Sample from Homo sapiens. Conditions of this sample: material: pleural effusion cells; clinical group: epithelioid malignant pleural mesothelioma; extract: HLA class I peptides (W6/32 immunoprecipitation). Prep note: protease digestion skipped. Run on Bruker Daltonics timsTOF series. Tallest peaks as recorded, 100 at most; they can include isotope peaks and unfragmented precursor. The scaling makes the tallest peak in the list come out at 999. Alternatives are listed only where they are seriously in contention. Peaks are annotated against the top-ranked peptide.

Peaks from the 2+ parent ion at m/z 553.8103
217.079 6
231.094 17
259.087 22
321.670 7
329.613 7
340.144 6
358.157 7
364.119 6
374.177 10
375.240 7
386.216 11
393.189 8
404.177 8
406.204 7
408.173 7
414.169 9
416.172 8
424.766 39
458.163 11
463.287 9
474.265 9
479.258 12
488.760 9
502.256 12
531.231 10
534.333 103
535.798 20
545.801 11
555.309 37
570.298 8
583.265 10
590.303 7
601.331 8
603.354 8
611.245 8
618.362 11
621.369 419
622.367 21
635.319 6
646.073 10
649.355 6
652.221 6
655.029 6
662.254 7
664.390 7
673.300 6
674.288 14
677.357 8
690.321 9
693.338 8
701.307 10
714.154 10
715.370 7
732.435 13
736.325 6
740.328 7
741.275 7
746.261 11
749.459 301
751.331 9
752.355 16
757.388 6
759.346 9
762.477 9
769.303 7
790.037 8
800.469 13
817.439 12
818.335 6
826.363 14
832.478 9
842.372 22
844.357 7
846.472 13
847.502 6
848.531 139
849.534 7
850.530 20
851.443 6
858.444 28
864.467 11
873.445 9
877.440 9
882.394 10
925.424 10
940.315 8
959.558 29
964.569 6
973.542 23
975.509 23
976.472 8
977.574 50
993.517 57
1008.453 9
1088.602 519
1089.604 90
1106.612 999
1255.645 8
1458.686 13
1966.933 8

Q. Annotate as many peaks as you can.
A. a2 (231.094), b2 (259.087), b3-H2O (340.144), b3 (358.157), y6++ (375.240), y7++ (424.766), b8-H2O++ (479.258), y4 (534.333), y5-H2O (603.354), y5 (621.369), y5 iso1 (622.367), y6-NH3 (732.435), y6 (749.459), y7 (848.531), y7 iso1 (849.534), b7-H2O (858.444), y8-H2O (959.558), b8 (975.509), y8 (977.574), precursor (1106.612)

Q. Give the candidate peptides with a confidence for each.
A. EEVKSFRVL [0.99]

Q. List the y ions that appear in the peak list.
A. y4, y5, y6, y7 and y8.

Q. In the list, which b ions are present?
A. b2, b3 and b8.

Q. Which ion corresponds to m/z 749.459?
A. The m/z 749.459 peak is y6, meaning the last 6 residues (KSFRVL), charge 1+.

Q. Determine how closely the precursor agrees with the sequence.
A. The theoretical value, m/z 553.8139, yields a relative error of -6.4 ppm.